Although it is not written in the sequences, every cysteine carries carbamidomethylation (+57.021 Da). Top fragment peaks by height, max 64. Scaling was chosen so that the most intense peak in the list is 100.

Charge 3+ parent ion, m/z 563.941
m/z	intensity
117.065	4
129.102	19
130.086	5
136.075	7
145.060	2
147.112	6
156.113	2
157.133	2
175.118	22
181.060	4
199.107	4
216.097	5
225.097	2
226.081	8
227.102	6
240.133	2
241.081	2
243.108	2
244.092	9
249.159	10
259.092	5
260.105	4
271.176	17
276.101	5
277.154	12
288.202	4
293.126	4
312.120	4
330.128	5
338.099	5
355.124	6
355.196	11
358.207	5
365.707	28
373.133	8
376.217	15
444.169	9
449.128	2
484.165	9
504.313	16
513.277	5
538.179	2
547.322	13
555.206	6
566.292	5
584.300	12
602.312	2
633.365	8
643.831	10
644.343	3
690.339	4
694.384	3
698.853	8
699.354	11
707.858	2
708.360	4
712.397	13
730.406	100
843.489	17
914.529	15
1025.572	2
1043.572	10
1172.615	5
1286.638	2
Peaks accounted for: 147.112: y1; 376.217: y4; 504.313: y5; 730.406: y7; 365.707: y7^2; 843.489: y8; 914.529: y9; 1043.572: y10; 1172.615: y11; 643.831: y12^2; 707.858: y13^2; 145.060: b2; 276.101: b3; 129.102: y1-H2O; 130.086: y1-NH3; 358.207: y4-H2O; 712.397: y7-H2O; 698.853: y13-H2O^2; 699.354: y13-NH3^2; 117.065: a2; 199.107: internal PE-CO; 216.097: internal NE-CO; 226.081: internal NE-H2O; 227.102: internal PE; 241.081: internal EE-H2O; 243.108: internal QN; 244.092: internal NE; 259.092: internal EE; 260.105: internal MQ; 312.120: internal EEA-H2O; 330.128: internal EEA; 355.124: internal NEE-H2O; 355.196: internal PEK; 373.133: internal NEE; 444.169: internal NEEA; 584.300: internal PEKGTA
Possible peptides:
* SGMQNEEALPEKGTAK, secure
Modifications: none
Species: Mytilus edulis
Precursor neutral mass: 1688.801 Da

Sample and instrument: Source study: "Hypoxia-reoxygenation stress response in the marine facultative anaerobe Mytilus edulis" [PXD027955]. The sample originates from Mytilus edulis. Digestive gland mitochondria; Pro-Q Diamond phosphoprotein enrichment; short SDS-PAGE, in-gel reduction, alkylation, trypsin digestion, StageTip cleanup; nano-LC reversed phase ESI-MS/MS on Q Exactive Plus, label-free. Sample conditions: material: digestive gland mitochondria; extract: phosphoprotein enrichment; treatment: hypoxia-reoxygenation (10 min anoxia, 15 min reoxygenation). The proteins underwent trypsin digestion.